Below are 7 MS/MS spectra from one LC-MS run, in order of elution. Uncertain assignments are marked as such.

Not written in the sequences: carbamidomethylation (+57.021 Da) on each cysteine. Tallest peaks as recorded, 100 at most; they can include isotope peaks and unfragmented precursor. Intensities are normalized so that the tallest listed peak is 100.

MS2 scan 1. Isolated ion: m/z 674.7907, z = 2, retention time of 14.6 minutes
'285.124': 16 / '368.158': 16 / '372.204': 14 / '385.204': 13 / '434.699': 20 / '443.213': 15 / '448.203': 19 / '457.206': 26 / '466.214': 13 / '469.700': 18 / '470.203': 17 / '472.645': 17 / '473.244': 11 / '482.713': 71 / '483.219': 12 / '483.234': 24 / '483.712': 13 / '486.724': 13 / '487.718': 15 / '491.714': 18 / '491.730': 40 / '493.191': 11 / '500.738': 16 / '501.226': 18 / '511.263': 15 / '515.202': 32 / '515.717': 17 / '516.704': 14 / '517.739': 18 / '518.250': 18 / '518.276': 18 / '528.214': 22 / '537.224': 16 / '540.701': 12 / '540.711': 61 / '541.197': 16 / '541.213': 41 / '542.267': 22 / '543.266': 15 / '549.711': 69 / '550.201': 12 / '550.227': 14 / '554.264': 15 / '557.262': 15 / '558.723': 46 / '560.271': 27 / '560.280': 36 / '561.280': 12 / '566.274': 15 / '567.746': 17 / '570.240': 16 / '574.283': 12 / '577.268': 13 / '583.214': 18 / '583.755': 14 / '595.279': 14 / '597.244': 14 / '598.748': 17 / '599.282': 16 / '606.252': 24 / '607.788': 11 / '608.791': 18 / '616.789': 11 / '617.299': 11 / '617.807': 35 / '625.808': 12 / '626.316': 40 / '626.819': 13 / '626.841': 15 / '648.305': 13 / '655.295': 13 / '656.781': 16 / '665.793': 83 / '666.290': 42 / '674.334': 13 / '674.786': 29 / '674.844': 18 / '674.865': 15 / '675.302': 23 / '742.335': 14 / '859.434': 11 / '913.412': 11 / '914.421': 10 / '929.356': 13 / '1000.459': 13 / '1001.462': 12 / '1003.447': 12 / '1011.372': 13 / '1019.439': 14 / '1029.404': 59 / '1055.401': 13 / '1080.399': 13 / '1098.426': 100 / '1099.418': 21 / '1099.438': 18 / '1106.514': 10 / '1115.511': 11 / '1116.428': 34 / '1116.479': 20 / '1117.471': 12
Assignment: RGSATSS(+79.97)SNTSLT
Probability: 50%
Could also be: RGSATSSS(+79.97)NTSLT (prob. 45%)
These differ only in where the modification sits.
Peak identities for the first candidate: 372.204: b4 | 466.214: b10-H3PO4(2+) | 473.244: b5 | 515.202: b10(2+) | 518.250: y5-NH3 | 542.267: b6-H2O | 543.266: b6-H2O 13C | 549.711: b11-H2O(2+) | 550.201: b11-NH3(2+) | 558.723: b11(2+) | 560.280: b6 | 561.280: b6 13C | 566.274: b12-H3PO4(2+) | 606.252: b12-H2O(2+) | 625.808: precursor-H3PO4(2+) | 665.793: precursor-H2O(2+) | 666.290: precursor-H2O(2+) 13C | 1011.372: b10-H2O | 1029.404: b10 | 1098.426: b11-H2O | 1099.438: b11-H2O 13C | 1116.428: b11

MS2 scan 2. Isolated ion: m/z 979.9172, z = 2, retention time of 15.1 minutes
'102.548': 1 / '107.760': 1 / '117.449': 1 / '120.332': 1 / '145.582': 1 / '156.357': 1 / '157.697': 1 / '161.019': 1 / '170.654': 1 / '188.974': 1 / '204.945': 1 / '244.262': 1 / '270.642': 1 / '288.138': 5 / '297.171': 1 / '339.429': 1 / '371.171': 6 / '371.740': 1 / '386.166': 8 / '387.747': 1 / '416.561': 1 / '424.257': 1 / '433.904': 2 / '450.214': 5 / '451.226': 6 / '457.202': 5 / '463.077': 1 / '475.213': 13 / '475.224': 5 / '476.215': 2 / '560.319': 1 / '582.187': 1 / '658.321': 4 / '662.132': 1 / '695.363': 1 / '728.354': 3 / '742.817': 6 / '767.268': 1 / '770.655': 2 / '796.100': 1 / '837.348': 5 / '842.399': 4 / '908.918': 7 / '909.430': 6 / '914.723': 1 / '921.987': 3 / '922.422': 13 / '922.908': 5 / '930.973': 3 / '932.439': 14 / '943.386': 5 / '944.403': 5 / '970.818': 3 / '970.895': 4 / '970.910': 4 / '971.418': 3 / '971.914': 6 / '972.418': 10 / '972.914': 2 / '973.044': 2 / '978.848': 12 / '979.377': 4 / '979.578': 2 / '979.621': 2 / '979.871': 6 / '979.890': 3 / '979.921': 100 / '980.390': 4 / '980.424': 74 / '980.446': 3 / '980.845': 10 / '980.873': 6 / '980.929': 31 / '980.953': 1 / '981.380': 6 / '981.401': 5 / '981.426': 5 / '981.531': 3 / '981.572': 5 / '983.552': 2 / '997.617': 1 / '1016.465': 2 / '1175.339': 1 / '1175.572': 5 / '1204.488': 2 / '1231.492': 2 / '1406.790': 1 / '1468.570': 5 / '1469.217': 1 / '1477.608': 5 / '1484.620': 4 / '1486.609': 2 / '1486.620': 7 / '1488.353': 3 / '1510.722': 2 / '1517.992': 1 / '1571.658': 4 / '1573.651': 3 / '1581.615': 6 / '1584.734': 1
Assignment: TNATSPGVNSSTS(+79.97)PQSTDK
Probability: 75%
Could also be: TNATSPGVNSST(+79.97)SPQSTDK (prob. 5%)
These differ only in where the modification sits.
Peak identities for the first candidate: 450.214: y4 | 457.202: b5-H2O | 475.213: b5 | 476.215: b5 13C | 728.354: b8 | 742.817: y14(2+) | 842.399: b9 | 932.439: y9-H3PO4 | 943.386: y8 | 970.910: precursor-H2O(2+) | 971.418: precursor-H2O(2+) 13C | 971.914: precursor-H2O(2+) 13C2 | 972.418: precursor-H2O(2+) 13C3 | 979.921: precursor(2+) | 980.424: precursor(2+) 13C | 1016.465: b11 | 1231.492: y11 | 1484.620: y14 | 1571.658: y15

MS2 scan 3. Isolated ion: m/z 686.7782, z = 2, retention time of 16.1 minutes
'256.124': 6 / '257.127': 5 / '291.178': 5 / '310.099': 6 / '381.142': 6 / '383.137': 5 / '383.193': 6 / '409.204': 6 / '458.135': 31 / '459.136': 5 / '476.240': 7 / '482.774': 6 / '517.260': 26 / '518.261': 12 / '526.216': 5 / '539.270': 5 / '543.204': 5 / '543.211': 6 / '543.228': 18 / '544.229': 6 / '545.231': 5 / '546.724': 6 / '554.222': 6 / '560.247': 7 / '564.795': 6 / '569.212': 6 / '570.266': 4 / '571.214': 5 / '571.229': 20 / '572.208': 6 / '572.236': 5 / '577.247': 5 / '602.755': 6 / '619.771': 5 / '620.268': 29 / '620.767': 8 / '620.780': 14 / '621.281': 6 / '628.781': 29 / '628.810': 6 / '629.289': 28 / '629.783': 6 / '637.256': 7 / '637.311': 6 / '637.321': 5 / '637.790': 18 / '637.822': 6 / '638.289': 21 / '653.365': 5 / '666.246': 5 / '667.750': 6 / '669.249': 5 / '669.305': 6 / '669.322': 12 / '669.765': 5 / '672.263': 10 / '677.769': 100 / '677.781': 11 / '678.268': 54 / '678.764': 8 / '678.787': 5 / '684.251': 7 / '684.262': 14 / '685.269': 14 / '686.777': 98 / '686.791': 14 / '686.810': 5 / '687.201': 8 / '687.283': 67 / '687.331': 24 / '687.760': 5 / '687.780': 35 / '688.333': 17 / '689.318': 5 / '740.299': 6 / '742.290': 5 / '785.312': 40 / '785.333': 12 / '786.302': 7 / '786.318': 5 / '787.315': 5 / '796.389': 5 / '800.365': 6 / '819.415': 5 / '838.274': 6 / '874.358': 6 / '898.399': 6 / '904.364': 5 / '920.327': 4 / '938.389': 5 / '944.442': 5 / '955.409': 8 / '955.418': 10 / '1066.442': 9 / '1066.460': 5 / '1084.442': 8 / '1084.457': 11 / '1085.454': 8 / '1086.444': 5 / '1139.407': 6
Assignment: QCEGITS(+79.97)PEGSK
Probability: 98%
Peak identities: 458.135: b4-NH3 | 459.136: b4-NH3 13C | 517.260: y5 | 518.261: y5 13C | 571.214: b5-NH3 | 637.790: precursor-H3PO4(2+) | 638.289: precursor-H3PO4(2+) 13C | 666.246: y6-H2O | 672.263: b6-NH3 | 677.769: precursor-H2O(2+) | 678.268: precursor-H2O(2+) 13C | 678.764: precursor-H2O(2+) 13C2 | 684.262: y6 | 686.777: precursor(2+) | 785.312: y7 | 786.318: y7 13C | 787.315: y7 13C2 | 838.274: b7-H2O | 898.399: y8 | 938.389: y9-NH3 | 955.409: y9 | 1066.442: y10-H2O | 1084.457: y10 | 1085.454: y10 13C | 1139.407: b10

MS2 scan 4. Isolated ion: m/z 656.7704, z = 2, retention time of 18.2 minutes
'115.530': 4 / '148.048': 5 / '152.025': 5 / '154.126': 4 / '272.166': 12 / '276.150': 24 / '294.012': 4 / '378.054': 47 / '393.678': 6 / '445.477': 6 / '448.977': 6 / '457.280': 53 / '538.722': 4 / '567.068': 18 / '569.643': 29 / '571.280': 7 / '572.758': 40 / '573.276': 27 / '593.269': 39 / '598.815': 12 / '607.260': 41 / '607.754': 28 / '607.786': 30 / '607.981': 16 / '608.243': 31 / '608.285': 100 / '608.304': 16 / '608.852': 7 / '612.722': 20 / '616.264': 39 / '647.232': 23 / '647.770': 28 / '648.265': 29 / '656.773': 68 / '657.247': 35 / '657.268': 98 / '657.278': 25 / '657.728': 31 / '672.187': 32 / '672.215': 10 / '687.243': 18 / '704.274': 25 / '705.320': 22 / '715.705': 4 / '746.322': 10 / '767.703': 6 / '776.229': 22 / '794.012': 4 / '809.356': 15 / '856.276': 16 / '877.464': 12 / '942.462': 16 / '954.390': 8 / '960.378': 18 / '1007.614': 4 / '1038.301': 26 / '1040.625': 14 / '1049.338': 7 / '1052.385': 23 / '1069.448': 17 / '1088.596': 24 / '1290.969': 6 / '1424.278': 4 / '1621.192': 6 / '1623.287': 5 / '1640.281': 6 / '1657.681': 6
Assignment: S(+79.97)HSLS(+79.97)PSPVNK
Probability: 55%
Could also be: S(+79.97)HS(+79.97)LSPSPVNK (prob. 30%)
These differ only in where the modification sits.
Peak identities for the first candidate: 457.280: y4 | 573.276: y10(2+) | 607.786: precursor-H3PO4(2+) | 647.770: precursor-H2O(2+) | 648.265: precursor-NH3(2+) | 656.773: precursor(2+) | 657.278: precursor(2+) 13C | 672.187: b5 | 856.276: b7 | 1052.385: b9

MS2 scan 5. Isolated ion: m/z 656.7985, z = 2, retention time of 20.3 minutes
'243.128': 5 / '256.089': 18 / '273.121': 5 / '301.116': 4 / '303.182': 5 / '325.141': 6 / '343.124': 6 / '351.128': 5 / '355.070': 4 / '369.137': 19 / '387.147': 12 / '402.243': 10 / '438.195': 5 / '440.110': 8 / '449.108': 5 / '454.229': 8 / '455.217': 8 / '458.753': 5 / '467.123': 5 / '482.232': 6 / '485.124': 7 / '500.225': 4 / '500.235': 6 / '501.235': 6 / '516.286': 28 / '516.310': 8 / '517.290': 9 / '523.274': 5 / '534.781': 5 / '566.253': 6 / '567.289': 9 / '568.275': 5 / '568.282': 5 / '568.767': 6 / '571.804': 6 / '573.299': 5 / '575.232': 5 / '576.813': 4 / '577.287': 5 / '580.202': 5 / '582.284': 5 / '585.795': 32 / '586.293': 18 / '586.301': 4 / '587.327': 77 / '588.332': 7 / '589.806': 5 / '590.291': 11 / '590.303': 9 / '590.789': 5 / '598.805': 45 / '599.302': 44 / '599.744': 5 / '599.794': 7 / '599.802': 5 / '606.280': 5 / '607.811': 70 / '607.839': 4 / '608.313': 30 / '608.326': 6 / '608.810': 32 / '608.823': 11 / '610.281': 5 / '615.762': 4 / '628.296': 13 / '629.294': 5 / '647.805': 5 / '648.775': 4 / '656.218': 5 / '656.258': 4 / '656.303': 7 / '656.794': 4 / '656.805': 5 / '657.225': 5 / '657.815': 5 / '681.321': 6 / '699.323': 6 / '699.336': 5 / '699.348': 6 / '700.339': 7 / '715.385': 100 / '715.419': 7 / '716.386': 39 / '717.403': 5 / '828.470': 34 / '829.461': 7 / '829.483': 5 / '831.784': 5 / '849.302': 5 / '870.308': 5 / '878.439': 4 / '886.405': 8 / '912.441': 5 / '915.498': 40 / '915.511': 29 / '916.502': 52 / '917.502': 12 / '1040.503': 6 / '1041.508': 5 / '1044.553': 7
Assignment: S(+79.97)TESLQANVQR
Probability: 85%
Could also be: ST(+79.97)ESLQANVQR (prob. 10%)
These differ only in where the modification sits.
Peak identities for the first candidate: 303.182: y2 | 387.147: b4-H3PO4 | 402.243: y3 | 467.123: b4-H2O | 485.124: b4 | 500.235: b5-H3PO4 | 516.286: y4 | 517.290: y4 13C | 573.299: y10(2+) | 580.202: b5-H2O | 587.327: y5 | 588.332: y5 13C | 607.811: precursor-H3PO4(2+) | 608.313: precursor-H3PO4(2+) 13C | 608.810: precursor-H3PO4(2+) 13C2 | 628.296: b6-H3PO4 | 629.294: b6-H3PO4 13C | 647.805: precursor-H2O(2+) | 656.794: precursor(2+) | 699.336: b7-H3PO4 | 715.385: y6 | 716.386: y6 13C | 828.470: y7 | 912.441: b9-H3PO4 | 915.498: y8 | 1040.503: b10-H3PO4 | 1041.508: b10-H3PO4 13C | 1044.553: y9

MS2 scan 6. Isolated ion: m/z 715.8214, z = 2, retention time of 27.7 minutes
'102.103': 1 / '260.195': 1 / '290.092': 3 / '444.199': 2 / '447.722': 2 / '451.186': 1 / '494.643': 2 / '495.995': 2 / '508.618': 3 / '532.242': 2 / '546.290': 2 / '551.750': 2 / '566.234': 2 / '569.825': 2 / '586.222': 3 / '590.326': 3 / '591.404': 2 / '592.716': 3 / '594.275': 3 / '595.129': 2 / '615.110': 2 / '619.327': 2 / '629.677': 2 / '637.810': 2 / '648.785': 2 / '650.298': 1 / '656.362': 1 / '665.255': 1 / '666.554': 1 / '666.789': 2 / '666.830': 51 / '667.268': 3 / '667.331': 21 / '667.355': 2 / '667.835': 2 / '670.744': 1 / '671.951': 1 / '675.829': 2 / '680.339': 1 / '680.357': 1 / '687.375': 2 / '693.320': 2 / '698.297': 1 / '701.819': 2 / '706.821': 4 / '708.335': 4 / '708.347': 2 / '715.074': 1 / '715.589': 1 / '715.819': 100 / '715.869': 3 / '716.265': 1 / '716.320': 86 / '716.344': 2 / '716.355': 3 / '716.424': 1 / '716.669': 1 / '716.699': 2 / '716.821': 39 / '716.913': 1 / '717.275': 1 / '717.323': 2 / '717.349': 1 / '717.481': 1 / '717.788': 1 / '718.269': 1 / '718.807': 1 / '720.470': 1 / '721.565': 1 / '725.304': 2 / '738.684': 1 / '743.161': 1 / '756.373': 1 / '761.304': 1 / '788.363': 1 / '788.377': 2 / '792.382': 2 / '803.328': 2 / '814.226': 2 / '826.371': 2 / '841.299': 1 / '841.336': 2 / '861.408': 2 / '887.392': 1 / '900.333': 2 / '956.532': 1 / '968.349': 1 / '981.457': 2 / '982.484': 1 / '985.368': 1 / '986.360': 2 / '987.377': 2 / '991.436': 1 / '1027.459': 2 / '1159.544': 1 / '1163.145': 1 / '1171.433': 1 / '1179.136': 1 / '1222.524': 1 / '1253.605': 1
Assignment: S(+79.97)ERVSSDGSWLK
Probability: 50%
Could also be: SERVS(+79.97)SDGSWLK (prob. 40%)
These differ only in where the modification sits.
Peak identities for the first candidate: 260.195: y2 | 444.199: b9-H3PO4(2+) | 586.222: b10(2+) | 590.326: y5 | 666.830: precursor-H3PO4(2+) | 667.331: precursor-H3PO4(2+) 13C | 667.835: precursor-H3PO4(2+) 13C2 | 715.819: precursor(2+) | 716.320: precursor(2+) 13C | 792.382: y7 | 841.299: b7 | 861.408: y8-H2O | 985.368: b9 | 1171.433: b10

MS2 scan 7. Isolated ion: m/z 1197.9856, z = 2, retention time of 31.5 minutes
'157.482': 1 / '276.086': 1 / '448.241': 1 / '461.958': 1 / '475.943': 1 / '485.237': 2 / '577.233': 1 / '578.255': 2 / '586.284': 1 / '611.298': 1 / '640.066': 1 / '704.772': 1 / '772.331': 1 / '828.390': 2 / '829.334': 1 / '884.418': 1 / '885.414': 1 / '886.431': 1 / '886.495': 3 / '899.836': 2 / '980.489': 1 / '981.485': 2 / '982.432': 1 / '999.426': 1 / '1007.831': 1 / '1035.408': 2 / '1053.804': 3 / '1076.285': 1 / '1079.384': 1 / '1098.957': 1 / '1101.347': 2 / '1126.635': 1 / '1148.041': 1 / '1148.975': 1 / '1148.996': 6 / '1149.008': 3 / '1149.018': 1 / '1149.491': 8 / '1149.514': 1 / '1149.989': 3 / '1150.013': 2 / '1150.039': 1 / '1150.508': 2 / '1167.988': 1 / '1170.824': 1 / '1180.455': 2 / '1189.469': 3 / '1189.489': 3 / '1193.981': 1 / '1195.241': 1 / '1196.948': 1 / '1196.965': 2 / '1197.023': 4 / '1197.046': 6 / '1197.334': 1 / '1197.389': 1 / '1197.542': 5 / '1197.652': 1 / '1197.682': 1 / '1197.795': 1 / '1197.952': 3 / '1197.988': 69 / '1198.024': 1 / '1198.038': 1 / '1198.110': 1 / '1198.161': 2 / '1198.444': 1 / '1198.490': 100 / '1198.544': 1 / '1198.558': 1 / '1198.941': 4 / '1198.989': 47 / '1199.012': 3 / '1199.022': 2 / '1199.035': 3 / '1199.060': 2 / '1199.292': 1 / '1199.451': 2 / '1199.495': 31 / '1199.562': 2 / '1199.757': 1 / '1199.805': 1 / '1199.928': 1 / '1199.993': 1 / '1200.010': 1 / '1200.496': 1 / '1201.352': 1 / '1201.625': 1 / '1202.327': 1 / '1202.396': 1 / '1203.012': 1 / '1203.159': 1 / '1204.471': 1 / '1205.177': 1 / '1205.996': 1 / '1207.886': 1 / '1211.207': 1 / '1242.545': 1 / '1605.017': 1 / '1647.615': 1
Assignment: TPQASTYSY(+79.97)ETSDLCYTAEK
Probability: 30%
Could also be: TPQASTY(+79.97)SYETSDLCYTAEK (prob. 25%); TPQASTYSYETS(+79.97)DLCYTAEK (prob. 15%); TPQASTYSYET(+79.97)SDLCYTAEK (prob. 10%)
These differ only in where the modification sits.
Peak identities for the first candidate: 448.241: y4 | 485.237: b5 | 586.284: b6 | 611.298: y5 | 884.418: y7 | 982.432: y8-NH3 | 999.426: y8 | 1098.957: y18(2+) | 1148.996: precursor-H3PO4(2+) | 1149.491: precursor-H3PO4(2+) 13C | 1149.989: precursor-H3PO4(2+) 13C2 | 1189.469: precursor-NH3(2+) | 1197.988: precursor(2+)

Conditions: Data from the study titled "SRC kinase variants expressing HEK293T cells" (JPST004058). Species: Homo sapiens. Protease: trypsin.